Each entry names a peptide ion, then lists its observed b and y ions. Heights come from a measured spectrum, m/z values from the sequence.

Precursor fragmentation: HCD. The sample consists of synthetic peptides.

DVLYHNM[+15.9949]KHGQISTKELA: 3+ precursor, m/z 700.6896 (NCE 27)
m=203.139 i=67 [y(2)+]
m=215.103 i=100 [b(2)+]
m=328.187 i=78 [b(3)+]
m=491.250 i=11 [b(4)+]
m=542.293 i=33 [y(10)++]
m=577.774 i=11 [b(9)++]
m=628.309 i=33 [b(5)+]
m=648.356 i=22 [y(6)+]
m=670.314 i=22 [b(11)++]
m=726.856 i=33 [b(12)++]
m=736.880 i=33 [y(13)++]
m=770.372 i=11 [b(13)++]
m=805.409 i=67 [y(14)++]
m=820.896 i=22 [b(14)++]
m=884.944 i=44 [b(15)++]
m=886.941 i=44 [y(15)++]
m=943.483 i=22 [y(16)++]
m=946.520 i=22 [y(9)+]
m=949.465 i=56 [b(16)++]
m=1017.482 i=11 [b(8)+]

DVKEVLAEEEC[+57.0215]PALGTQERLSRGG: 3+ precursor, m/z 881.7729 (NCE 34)
m=133.061 i=2 [y(2)+]
m=215.103 i=5 [b(2)+]
m=343.198 i=9 [b(3)+]
m=376.194 i=4 [y(4)+]
m=472.240 i=42 [b(4)+]
m=489.278 i=6 [y(5)+]
m=571.309 i=17 [b(5)+]
m=587.320 i=4 [y(11)++]
m=645.379 i=5 [y(6)+]
m=671.365 i=22 [y(13)++]
m=684.393 i=6 [b(6)+]
m=751.381 i=37 [y(14)++]
m=755.430 i=4 [b(7)+]
m=815.902 i=24 [y(15)++]
m=871.419 i=6 [b(16)++]
m=880.423 i=51 [y(16)++]
m=944.945 i=46 [y(17)++]
m=980.463 i=100 [y(18)++]
m=1037.005 i=93 [y(19)++]
m=1086.539 i=63 [y(20)++]
m=1142.558 i=5 [b(10)+]
m=1151.061 i=50 [y(21)++]
m=1215.108 i=5 [y(22)++]

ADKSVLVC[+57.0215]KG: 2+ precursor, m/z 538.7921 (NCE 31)
m=204.134 i=72 [y(2)+]
m=315.166 i=17 [b(3)+]
m=364.165 i=100 [y(3)+]
m=402.198 i=17 [b(4)+]
m=445.760 i=66 [y(8)++]
m=463.233 i=44 [y(4)+]
m=503.273 i=17 [y(9)++]
m=576.317 i=45 [y(5)+]
m=614.351 i=33 [b(6)+]
m=675.386 i=26 [y(6)+]
m=713.419 i=23 [b(7)+]
m=762.418 i=64 [y(7)+]
m=873.450 i=22 [b(8)+]

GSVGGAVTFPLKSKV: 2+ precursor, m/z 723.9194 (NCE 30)
m=118.086 i=3 [y(1)+]
m=145.061 i=6 [b(2)+]
m=244.129 i=5 [b(3)+]
m=246.181 i=11 [y(2)+]
m=301.151 i=12 [b(4)+]
m=333.213 i=19 [y(3)+]
m=429.209 i=17 [b(6)+]
m=460.284 i=5 [y(8)++]
m=461.308 i=18 [y(4)+]
m=528.278 i=12 [b(7)+]
m=573.848 i=8 [y(11)++]
m=574.392 i=6 [y(5)+]
m=602.358 i=41 [y(12)++]
m=629.325 i=10 [b(8)+]
m=651.893 i=27 [y(13)++]
m=671.445 i=100 [y(6)+]
m=695.409 i=8 [y(14)++]
m=776.394 i=6 [b(9)+]
m=818.513 i=36 [y(7)+]
m=919.561 i=81 [y(8)+]
m=1018.630 i=48 [y(9)+]
m=1089.667 i=12 [y(10)+]
m=1146.688 i=28 [y(11)+]
m=1203.710 i=59 [y(12)+]

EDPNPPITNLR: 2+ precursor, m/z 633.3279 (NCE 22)
m=245.077 i=2 [b(2)+]
m=402.246 i=1 [y(3)+]
m=405.745 i=38 [y(7)++]
m=456.173 i=8 [b(4)+]
m=503.294 i=7 [y(4)+]
m=511.293 i=100 [y(9)++]
m=553.225 i=1 [b(5)+]
m=568.807 i=2 [y(10)++]
m=713.430 i=8 [y(6)+]
m=810.483 i=34 [y(7)+]
m=924.526 i=2 [y(8)+]
m=1021.579 i=2 [y(9)+]

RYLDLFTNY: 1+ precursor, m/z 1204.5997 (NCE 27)
m=320.172 i=3 [b(2)+]
m=433.256 i=6 [b(3)+]
m=548.283 i=100 [b(4)+]
m=661.367 i=8 [b(5)+]
m=808.435 i=4 [b(6)+]
m=909.483 i=4 [b(7)+]
m=1023.526 i=15 [b(8)+]
m=1048.499 i=2 [y(8)+]

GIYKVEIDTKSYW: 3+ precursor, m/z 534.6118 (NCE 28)
m=171.113 i=21 [b(2)+]
m=205.097 i=26 [y(1)+]
m=334.176 i=3 [b(3)+]
m=342.671 i=2 [y(5)++]
m=345.695 i=3 [b(6)++]
m=368.160 i=6 [y(2)+]
m=400.185 i=1 [y(6)++]
m=455.193 i=2 [y(3)+]
m=456.727 i=2 [y(7)++]
m=462.271 i=1 [b(4)+]
m=561.340 i=6 [b(5)+]
m=583.287 i=9 [y(4)+]
m=617.838 i=4 [b(11)++]
m=634.830 i=16 [y(10)++]
m=684.335 i=21 [y(5)+]
m=690.382 i=42 [b(6)+]
m=699.369 i=4 [b(12)++]
m=716.361 i=100 [y(11)++]
m=799.362 i=30 [y(6)+]
m=803.466 i=4 [b(7)+]
m=912.446 i=8 [y(7)+]
m=918.493 i=5 [b(8)+]
m=1019.541 i=1 [b(9)+]
m=1041.489 i=9 [y(8)+]
m=1140.557 i=14 [y(9)+]